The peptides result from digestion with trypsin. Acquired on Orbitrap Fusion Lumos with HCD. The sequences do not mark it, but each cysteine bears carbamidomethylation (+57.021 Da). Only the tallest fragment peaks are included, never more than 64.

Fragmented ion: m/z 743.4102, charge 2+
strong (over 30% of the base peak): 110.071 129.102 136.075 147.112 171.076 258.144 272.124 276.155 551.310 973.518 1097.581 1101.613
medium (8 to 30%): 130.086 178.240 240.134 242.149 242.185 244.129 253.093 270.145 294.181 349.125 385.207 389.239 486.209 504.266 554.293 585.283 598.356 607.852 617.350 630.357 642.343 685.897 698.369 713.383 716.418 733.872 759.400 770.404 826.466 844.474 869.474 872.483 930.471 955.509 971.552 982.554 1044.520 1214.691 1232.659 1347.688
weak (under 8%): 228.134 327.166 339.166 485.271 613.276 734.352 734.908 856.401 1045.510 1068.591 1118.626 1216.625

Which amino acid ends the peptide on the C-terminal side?
Lysine (K)

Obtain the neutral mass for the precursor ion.
Mass (neutral) 1484.806 Da, computed as (m/z − 1.00728) × 2.

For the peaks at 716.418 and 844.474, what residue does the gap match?
For a gap of 128.056, the match is glutamine (Q), with residue mass 128.059.

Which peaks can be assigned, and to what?
129.102  y1-H2O
130.086  y1-NH3
147.112  y1
228.134  internal QV
242.185  internal IK
244.129  a3
258.144  y2-H2O
272.124  b3
276.155  y2
385.207  b4
389.239  y3
485.271  internal KEQV
504.266  y4
551.310  y9(2+)
607.852  y10(2+)
617.350  y5
642.343  b6
685.897  y12(2+)
716.418  y6
770.404  b7
826.466  y7-H2O
844.474  y7
869.474  b8
955.509  y8-H2O
973.518  y8
982.554  b9
1097.581  b10
1101.613  y9
1214.691  y10

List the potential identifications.
DGVIKEQVLDIEK, confident, 99%
Apparently also in the isolation window: HDNFVLEPLSSAR/2 at m/z 742.88, with b2 253.093, b5 613.276, y6 630.357, y7 759.400, y8 872.483, y9 971.552, y10 1118.626, y11 1232.659, y12 1347.688